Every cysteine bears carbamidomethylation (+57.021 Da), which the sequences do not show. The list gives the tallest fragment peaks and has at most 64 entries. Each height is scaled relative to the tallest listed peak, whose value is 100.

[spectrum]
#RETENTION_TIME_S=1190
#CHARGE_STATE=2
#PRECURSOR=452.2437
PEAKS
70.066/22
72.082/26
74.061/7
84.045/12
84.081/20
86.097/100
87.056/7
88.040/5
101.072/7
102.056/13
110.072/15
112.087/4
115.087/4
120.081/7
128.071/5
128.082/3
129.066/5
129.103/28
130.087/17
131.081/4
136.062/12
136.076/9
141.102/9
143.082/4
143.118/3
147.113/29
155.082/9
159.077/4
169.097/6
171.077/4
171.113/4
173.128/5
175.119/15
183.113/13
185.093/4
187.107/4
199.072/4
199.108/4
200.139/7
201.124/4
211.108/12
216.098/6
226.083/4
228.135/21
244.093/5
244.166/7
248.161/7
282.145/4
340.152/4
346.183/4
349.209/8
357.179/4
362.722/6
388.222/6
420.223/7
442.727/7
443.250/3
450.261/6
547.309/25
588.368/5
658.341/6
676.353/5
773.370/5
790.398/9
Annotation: y1+ +K = 147.113 | y2+ +T = 248.161 | y3+ +T = 349.209 | y4+ +T = 450.261 | y5+ +P = 547.309 | y6+ +E = 676.353 | y7+ +N = 790.398 | b2+ +LN = 228.135 | b3+ +E = 357.179 | y1-H2O+ = 129.103 | y1-NH3+ = 130.087 | y6-H2O+ = 658.341 | y7-NH3+ = 773.370 | b2-NH3+ = 211.108 | b3-NH3+ = 340.152 | a2+ = 200.139 | int(PT-CO) = 171.113 | int(PT) = 199.108 | int(NE-CO) = 216.098 | int(NE-H2O) = 226.083 | int(NE) = 244.093 | imm P = 70.066 | imm T = 74.061 | imm E-H2O = 84.045 | imm K-NH3 = 84.081 | imm L/I = 86.097 | imm N = 87.056 | imm E = 102.056
ID: LNEPTTTK
Match confidence: 99%
Also possible: none found
Mods: none
Chemical formula: C38H66N10O15
Calculated mass: 902.4709 Da
Cleavages seen: 7 of 7
Species: Caenorhabditis elegans
Measured neutral mass: 902.473 Da

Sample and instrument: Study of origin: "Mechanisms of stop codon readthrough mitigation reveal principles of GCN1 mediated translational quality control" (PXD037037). The study's record names Caenorhabditis elegans and Homo sapiens. The sample was digested using trypsin. These are HCD spectra acquired on Q Exactive HF.